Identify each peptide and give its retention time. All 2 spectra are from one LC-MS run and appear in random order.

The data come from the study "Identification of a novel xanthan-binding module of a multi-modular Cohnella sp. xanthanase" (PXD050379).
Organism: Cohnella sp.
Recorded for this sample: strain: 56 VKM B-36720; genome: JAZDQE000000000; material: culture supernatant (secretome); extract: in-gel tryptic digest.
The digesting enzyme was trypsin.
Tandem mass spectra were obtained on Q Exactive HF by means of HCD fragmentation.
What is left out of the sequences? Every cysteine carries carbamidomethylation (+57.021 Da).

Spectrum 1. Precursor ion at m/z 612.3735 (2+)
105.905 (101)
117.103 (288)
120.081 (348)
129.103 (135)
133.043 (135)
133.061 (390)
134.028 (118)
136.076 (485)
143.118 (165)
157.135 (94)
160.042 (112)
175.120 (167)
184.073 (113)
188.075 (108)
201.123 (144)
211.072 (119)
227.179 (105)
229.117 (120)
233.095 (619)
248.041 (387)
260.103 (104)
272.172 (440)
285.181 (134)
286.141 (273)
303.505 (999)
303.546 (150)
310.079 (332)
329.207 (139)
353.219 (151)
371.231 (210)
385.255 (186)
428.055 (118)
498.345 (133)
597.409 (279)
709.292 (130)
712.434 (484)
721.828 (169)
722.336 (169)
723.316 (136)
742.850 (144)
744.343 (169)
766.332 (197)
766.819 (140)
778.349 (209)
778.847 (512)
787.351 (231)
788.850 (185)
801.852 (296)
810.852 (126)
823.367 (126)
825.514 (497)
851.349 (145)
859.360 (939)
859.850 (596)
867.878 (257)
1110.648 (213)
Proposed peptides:
#1 LN[Deamidated]GLLDVIIPR	99%
Fragment matches: 825.514 [y7], 712.434 [y6], 272.172 [y2], 597.409 [y5], 286.141 [b3], 1110.648 [y10], 385.255 [y3], 175.120 [y1], 201.123 [a2], 498.345 [y4], 229.117 [b2]
Eluted at 64.5 min

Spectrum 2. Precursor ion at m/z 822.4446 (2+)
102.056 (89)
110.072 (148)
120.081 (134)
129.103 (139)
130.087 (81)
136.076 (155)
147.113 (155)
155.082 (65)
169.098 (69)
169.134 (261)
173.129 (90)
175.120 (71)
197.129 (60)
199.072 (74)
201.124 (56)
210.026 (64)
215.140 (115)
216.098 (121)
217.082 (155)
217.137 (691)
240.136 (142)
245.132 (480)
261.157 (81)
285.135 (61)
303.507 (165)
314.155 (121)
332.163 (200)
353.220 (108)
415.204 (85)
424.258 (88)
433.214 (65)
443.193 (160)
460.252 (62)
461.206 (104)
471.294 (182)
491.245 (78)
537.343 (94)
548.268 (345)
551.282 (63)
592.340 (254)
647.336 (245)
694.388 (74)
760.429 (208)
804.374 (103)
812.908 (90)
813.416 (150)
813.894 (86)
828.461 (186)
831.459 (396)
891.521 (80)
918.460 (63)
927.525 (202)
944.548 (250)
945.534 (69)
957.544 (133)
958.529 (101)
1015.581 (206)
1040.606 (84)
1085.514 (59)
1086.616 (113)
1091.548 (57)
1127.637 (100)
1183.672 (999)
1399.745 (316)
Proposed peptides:
#1 IMSQ[Deamidated]PAALALVGSQEK	99%
Fragment matches: 1183.672 [y12], 217.137 [a2], 245.132 [b2], 831.459 [y8], 548.268 [y5], 1399.745 [y14], 592.340 [y12(2+)], 944.548 [y9], 647.336 [y6], 760.429 [y7], 1015.581 [y10], 927.525 [y9-NH3], 332.163 [b3], 443.193 [b4-H2O], 147.113 [y1], 217.082 [int SQ[Deamidated]], 813.416 [b8], 240.136 [int PAA], 129.103 [y1-H2O], 314.155 [b3-H2O], 216.098 [int SQ], 1086.616 [y11], 353.220 [int PAAL], 461.206 [b4], 537.343 [int PAALAL], 102.056 [imm E], 424.258 [int PAALA], 130.087 [y1-NH3], 491.245 [y4], 199.072 [int SQ[Deamidated]-H2O], 169.098 [int PA], 433.214 [a4]
Eluted at 51.7 min